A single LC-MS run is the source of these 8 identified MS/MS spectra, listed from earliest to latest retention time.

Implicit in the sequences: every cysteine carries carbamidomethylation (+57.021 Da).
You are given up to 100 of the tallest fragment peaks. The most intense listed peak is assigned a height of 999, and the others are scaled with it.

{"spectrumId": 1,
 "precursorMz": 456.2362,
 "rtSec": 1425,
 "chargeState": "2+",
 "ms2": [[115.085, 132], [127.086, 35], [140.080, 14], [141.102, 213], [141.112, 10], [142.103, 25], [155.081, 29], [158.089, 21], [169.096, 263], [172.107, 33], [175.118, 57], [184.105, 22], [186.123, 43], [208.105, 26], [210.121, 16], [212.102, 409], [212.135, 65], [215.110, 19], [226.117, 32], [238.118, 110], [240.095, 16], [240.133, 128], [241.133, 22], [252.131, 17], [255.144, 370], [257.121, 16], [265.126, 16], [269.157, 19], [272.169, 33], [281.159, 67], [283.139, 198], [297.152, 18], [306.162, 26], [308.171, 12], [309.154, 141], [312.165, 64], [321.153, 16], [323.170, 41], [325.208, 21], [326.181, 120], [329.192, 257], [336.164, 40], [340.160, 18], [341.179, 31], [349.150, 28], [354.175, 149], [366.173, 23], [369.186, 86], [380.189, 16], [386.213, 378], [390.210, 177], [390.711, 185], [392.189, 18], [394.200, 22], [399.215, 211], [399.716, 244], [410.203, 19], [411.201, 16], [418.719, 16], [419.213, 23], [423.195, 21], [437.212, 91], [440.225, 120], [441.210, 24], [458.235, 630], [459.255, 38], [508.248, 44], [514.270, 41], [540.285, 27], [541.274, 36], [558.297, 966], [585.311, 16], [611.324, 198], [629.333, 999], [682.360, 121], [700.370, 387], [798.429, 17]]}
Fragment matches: {"629.333": "y7+", "558.297": "y6+", "212.102": "b3+", "700.370": "y8+", "386.213": "y4+", "255.144": "y2-NH3+", "169.096": "internal PA", "329.192": "y3+", "141.102": "internal PA-CO", "399.215": "y9++", "283.139": "b4+", "611.324": "y7-H2O+", "390.210": "y9-H2O++", "354.175": "b5+", "240.133": "internal PAA", "682.360": "y8-H2O+", "326.181": "a5+", "440.225": "y5-NH3+", "437.212": "b6-H2O+", "369.186": "y4-NH3+", "312.165": "y3-NH3+", "175.118": "y1+", "508.248": "b7-H2O+", "336.164": "b5-H2O+", "541.274": "y6-NH3+", "127.086": "internal GP-CO", "272.169": "y2+", "226.117": "internal GPA", "341.179": "internal PAAT", "155.081": "internal GP", "540.285": "y6-H2O+", "306.162": "y7-H2O++", "142.103": "internal PA-CO isotope", "419.213": "y10-NH3++", "184.105": "a3+", "158.089": "y1-NH3+", "297.152": "internal GPAA", "265.126": "b4-H2O+", "418.719": "y10-H2O++"}
Top hit: GGPAATAGGPR
Conf.: almost certain, 99%

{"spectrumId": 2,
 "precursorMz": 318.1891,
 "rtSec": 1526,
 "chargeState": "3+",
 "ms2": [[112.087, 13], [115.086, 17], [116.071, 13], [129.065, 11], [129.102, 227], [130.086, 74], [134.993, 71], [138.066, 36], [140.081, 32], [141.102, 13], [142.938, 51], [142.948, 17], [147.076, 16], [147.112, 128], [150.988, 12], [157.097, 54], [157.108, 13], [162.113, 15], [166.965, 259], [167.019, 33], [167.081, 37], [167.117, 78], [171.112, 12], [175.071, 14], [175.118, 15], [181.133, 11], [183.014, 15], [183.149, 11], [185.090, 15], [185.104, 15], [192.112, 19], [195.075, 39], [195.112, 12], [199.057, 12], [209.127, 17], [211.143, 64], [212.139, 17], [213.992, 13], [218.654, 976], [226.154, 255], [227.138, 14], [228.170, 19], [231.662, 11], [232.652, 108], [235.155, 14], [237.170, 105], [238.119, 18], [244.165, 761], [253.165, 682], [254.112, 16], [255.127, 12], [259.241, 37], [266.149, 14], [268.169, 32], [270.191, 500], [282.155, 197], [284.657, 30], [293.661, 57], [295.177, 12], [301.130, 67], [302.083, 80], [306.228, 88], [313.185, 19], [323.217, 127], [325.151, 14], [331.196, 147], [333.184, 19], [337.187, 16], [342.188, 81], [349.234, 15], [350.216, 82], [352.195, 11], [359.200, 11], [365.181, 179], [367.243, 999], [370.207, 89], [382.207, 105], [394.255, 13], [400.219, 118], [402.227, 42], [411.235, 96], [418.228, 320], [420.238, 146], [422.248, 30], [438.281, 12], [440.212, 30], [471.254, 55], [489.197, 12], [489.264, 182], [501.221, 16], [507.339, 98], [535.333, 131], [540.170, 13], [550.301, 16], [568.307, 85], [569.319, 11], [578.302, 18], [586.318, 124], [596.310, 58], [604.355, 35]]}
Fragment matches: {"367.243": "b3+", "244.165": "y2+", "253.165": "b2-NH3+", "270.191": "b2+", "418.228": "y4+", "226.154": "y2-H2O+", "129.102": "y1-H2O+", "489.264": "y5+", "331.196": "y3+", "420.238": "y8++", "535.333": "b5+", "147.112": "y1+", "586.318": "y6+", "400.219": "y4-H2O+", "232.652": "b4++", "507.339": "a5+", "411.235": "y8-H2O++", "568.307": "y6-H2O+", "350.216": "b3-NH3+", "342.188": "y7++", "167.117": "internal PP-CO", "130.086": "y1-NH3+", "293.661": "y6++", "471.254": "y5-H2O+", "157.097": "y3-H2O++", "167.081": "internal SP-H2O", "604.355": "b6-H2O+", "268.169": "b5++", "422.248": "internal RPPA", "440.212": "internal PPASS", "284.657": "y6-H2O++", "313.185": "y3-H2O+", "333.184": "y7-H2O++", "147.076": "internal SS-CO", "185.090": "internal SP", "175.118": "b3-H2O++", "349.234": "b3-H2O+", "266.149": "internal PPA", "175.071": "internal SS", "227.138": "y2-NH3+", "112.087": "R-NH3 immonium", "195.112": "internal PP"}
Top hit: LRPPASSPK
Conf.: almost certain, 99%

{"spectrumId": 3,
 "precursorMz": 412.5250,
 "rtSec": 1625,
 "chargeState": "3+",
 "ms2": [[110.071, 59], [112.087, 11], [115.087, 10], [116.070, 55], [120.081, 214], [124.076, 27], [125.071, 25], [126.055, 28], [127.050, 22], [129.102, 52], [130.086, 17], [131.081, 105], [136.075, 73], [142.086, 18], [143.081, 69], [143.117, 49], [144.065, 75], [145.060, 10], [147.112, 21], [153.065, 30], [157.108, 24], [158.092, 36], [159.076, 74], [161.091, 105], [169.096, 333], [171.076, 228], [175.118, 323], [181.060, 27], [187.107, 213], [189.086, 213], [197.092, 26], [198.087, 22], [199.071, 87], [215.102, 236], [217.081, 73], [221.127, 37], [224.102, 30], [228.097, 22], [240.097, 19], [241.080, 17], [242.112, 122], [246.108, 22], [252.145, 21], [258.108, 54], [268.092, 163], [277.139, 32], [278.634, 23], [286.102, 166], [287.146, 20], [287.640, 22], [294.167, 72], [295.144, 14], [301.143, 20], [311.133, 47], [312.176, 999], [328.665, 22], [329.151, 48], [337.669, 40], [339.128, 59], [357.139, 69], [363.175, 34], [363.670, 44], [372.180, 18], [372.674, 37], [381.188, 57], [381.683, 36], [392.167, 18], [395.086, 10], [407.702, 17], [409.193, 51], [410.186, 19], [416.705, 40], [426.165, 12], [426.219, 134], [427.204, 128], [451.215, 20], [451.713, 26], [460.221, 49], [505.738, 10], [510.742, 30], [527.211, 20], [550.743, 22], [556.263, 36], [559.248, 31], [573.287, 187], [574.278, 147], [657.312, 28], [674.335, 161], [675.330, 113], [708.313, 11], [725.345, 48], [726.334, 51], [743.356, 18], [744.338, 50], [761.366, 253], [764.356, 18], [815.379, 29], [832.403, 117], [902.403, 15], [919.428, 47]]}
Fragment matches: {"312.176": "y2+", "175.118": "y1+", "761.366": "y6+", "215.102": "b2+", "171.076": "internal TS-H2O", "120.081": "F immonium", "187.107": "a2+", "189.086": "internal TS", "573.287": "y4+", "674.335": "y5+", "426.219": "y3+", "832.403": "y7+", "161.091": "internal TS-CO", "131.081": "internal SA-CO", "199.071": "internal DT-H2O", "159.076": "internal SA", "217.081": "internal DT", "294.167": "y2-H2O+", "110.071": "H immonium", "381.188": "y6++", "409.193": "y3-NH3+", "744.338": "y6-NH3+", "460.221": "y8++", "919.428": "y8+", "337.669": "y5++", "416.705": "y7++", "372.674": "y6-NH3++", "158.092": "y1-NH3+", "556.263": "y4-NH3+", "559.248": "y10-H2O++", "510.742": "y9++", "815.379": "y7-NH3+", "657.312": "y5-NH3+", "451.713": "y8-H2O++ isotope", "197.092": "b2-H2O+", "157.108": "y1-H2O+", "278.634": "y4-NH3++", "328.665": "y5-H2O++", "246.108": "internal SAS", "228.097": "internal SAS-H2O", "287.146": "y4++", "451.215": "y8-H2O++", "743.356": "y6-H2O+", "372.180": "y6-H2O++", "407.702": "y7-H2O++", "902.403": "y8-NH3+", "112.087": "R-NH3 immonium"}
Top hit: VDTSASTFNHR picked at isotope +1
Conf.: highly likely, 90%

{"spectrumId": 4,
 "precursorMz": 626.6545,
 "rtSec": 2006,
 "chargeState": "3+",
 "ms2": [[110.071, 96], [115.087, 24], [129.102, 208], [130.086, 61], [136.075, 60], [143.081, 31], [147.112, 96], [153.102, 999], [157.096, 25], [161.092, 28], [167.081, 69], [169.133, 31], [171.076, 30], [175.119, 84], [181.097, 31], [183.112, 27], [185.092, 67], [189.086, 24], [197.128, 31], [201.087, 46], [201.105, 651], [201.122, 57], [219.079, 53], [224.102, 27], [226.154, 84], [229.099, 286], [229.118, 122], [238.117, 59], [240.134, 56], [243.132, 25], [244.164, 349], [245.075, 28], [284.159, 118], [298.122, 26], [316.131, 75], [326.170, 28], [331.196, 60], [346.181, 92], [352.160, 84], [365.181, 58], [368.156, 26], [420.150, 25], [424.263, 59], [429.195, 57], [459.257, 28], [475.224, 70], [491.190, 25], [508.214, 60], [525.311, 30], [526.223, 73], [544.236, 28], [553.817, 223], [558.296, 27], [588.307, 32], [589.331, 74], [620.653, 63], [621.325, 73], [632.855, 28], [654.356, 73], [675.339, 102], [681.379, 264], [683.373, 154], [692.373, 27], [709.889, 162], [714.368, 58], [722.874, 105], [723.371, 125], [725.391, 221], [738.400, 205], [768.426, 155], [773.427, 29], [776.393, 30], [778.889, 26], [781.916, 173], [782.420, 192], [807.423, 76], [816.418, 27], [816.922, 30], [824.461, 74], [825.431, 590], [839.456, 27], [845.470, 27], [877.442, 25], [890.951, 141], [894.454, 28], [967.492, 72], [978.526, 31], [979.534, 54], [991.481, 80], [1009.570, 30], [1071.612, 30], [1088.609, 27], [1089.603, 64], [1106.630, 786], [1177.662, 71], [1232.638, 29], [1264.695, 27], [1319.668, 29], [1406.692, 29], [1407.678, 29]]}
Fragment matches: {"1106.630": "y11+", "201.105": "a2+", "825.431": "y18++", "244.164": "y2+", "229.099": "b2+", "681.379": "y14++", "553.817": "y11++", "129.102": "y1-H2O+", "738.400": "y16++", "782.420": "y17++ isotope", "781.916": "y17++", "709.889": "y15++", "683.373": "y7+", "890.951": "y19++", "147.112": "y1+", "226.154": "y2-H2O+", "316.131": "b3+", "589.331": "y12++", "1177.662": "y12+", "167.081": "internal PS-H2O", "185.092": "internal PS", "1089.603": "y11-NH3+", "620.653": "p-H2O+++", "130.086": "y1-NH3+", "331.196": "y3+", "424.263": "internal PGLR", "219.079": "internal MS", "816.922": "y18-NH3++", "1009.570": "y10+", "632.855": "y13++", "1264.695": "y13+", "816.418": "y18-H2O++", "1088.609": "y11-H2O+", "298.122": "b3-H2O+", "157.096": "y3-H2O++"}
Top hit: PMSSGGPSAPGLRPPASSPK
Conf.: almost certain, 99%

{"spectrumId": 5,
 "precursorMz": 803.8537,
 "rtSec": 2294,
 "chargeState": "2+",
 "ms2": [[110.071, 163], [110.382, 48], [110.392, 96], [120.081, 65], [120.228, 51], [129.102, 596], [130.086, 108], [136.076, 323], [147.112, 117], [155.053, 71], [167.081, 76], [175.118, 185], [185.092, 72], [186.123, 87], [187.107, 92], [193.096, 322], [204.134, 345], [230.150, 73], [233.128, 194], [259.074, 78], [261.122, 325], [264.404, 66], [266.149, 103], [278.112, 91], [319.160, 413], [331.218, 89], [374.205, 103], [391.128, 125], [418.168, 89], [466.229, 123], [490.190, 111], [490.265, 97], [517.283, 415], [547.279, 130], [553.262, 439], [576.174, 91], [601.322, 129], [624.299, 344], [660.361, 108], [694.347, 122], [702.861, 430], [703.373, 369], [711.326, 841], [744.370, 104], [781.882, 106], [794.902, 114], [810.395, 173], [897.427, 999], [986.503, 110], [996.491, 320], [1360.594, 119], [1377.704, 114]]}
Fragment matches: {"897.427": "y9+", "711.326": "y7+", "129.102": "y1-H2O+", "553.262": "y5+", "319.160": "y3+", "204.134": "y2+", "624.299": "y6+", "136.076": "Y immonium", "193.096": "a2+", "996.491": "y10+", "810.395": "y8+", "391.128": "internal GGEM[Oxidation]", "466.229": "y4+", "147.112": "y1+", "130.086": "y1-NH3+", "187.107": "y2-NH3+", "278.112": "b3+", "186.123": "y2-H2O+", "120.081": "F immonium"}
Top hit: GYGGEM[Oxidation]VSVSASFDGK
Conf.: almost certain, 99%

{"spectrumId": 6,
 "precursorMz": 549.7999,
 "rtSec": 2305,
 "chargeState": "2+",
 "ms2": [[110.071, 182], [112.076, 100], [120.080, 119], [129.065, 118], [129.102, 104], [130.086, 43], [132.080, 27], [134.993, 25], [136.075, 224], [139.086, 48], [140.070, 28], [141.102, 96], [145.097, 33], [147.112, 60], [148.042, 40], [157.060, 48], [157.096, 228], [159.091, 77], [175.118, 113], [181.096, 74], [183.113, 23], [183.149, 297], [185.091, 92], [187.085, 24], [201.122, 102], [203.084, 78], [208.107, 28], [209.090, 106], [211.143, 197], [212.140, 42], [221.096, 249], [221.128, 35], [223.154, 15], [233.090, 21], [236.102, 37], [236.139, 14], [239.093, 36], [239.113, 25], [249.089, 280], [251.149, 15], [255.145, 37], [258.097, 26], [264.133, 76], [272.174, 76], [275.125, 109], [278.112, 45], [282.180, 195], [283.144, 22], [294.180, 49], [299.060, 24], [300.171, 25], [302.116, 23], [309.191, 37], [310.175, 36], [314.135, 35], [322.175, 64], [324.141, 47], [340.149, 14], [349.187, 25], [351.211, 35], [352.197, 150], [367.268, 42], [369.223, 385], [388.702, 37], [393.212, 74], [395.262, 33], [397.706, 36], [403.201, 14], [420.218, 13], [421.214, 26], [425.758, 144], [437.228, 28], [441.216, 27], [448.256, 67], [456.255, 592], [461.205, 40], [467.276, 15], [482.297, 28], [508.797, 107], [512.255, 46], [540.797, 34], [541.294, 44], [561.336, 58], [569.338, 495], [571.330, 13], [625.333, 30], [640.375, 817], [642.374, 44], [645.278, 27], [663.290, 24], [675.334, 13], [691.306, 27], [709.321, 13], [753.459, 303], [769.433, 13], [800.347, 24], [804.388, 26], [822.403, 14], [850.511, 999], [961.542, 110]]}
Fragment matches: {"850.511": "y8+", "640.375": "y6+", "456.255": "y4+", "569.338": "y5+", "369.223": "y3+", "753.459": "y7+", "183.149": "internal PL-CO", "249.089": "b2+", "221.096": "a2+", "211.143": "internal PL", "282.180": "internal PLA", "352.197": "y3-NH3+", "425.758": "y8++", "175.118": "y1+", "201.122": "internal LS", "185.091": "b2-CH4SO+", "272.174": "y2+", "512.255": "b5-H2O+", "541.294": "p-H2O++ isotope", "255.145": "y2-NH3+", "351.211": "y3-H2O+", "540.797": "p-H2O++", "395.262": "internal PLAL", "625.333": "b6-H2O+", "482.297": "internal PLALS", "441.216": "b4-H2O+", "183.113": "internal LS-H2O", "467.276": "y9-H2O++"}
Top hit: M[Oxidation]TPLALSPPR
Conf.: almost certain, 99%

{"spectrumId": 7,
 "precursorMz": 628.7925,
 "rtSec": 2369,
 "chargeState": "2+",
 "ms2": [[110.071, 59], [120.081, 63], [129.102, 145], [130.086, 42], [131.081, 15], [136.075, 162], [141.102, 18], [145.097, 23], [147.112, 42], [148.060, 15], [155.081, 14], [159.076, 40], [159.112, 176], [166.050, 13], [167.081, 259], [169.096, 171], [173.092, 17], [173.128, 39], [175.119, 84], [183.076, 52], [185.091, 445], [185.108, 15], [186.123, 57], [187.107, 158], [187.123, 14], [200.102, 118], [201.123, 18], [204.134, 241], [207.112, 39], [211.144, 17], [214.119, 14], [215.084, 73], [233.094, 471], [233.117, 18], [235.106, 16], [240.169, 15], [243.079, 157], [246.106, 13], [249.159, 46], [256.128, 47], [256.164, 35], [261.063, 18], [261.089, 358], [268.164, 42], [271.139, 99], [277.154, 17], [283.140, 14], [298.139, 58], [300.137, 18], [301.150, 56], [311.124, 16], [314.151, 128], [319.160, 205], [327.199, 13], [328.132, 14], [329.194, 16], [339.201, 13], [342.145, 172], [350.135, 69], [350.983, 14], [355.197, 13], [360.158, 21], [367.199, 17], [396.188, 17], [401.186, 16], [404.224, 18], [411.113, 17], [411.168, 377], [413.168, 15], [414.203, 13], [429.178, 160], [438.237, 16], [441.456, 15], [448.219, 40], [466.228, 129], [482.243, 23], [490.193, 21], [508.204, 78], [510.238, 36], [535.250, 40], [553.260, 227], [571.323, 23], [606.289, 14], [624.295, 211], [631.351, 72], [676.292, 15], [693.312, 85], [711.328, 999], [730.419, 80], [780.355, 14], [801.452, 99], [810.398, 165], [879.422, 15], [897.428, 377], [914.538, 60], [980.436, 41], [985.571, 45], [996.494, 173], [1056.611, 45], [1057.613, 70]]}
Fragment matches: {"711.328": "y7+", "233.094": "a2+", "897.428": "y9+", "261.089": "b2+", "204.134": "y2+", "553.260": "y5+", "624.295": "y6+", "319.160": "y3+", "996.494": "y10+", "342.145": "b3-H2O+", "810.398": "y8+", "429.178": "b4-H2O+", "187.107": "y2-NH3+", "243.079": "b2-H2O+", "129.102": "y1-H2O+", "466.228": "y4+", "693.312": "y7-H2O+", "350.135": "internal SFD", "120.081": "F immonium", "186.123": "y2-H2O+", "301.150": "y3-H2O+", "147.112": "y1+", "130.086": "y1-NH3+", "535.250": "y5-H2O+", "448.219": "y4-H2O+", "159.076": "internal SA", "207.112": "internal SF-CO", "360.158": "b3+", "235.106": "internal SF", "879.422": "y9-H2O+", "131.081": "internal SA-CO", "606.289": "y6-H2O+", "246.106": "internal SAS"}
Top hit: EMVSVSASFDGK
Conf.: almost certain, 99%

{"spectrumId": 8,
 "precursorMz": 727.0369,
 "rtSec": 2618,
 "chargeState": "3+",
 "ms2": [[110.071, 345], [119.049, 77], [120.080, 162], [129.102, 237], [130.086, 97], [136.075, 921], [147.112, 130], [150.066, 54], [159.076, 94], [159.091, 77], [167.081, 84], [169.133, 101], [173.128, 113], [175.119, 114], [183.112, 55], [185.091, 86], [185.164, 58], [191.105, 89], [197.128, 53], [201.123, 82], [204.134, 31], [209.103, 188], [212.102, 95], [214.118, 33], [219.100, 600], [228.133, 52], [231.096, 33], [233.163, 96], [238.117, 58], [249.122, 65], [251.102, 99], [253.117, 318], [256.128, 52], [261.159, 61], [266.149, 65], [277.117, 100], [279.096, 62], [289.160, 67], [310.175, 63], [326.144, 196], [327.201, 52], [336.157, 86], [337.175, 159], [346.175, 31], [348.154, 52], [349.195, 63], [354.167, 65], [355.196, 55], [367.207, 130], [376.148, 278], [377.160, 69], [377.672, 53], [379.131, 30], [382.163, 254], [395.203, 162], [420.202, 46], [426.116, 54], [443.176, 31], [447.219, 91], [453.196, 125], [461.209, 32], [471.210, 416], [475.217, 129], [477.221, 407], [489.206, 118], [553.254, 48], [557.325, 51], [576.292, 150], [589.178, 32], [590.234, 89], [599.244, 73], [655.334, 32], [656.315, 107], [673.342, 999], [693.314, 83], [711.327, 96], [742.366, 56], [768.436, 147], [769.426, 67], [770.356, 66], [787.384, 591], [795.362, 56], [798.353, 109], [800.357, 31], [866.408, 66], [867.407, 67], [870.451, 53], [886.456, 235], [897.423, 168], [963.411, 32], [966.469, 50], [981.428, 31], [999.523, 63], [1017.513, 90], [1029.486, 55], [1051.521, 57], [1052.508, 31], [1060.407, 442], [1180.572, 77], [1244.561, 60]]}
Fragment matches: {"673.342": "y6+", "136.075": "Y immonium", "787.384": "y7+", "477.221": "y4+", "886.456": "y8+", "337.175": "y6++", "576.292": "y5+", "175.119": "y1+", "656.315": "y6-NH3+", "1017.513": "b9+", "201.123": "a2+", "1180.572": "b10+", "289.160": "y2+", "770.356": "y7-NH3+", "999.523": "y9+", "870.451": "b8-H2O+", "327.201": "internal LVN", "557.325": "b5+", "420.202": "y3+"}
Top hit: [Acetyl]-SVKTVTTEEYLVNPVGMNR
Conf.: almost certain, 99%

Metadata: Organism: Homo sapiens. Note that fragmentation was by HCD.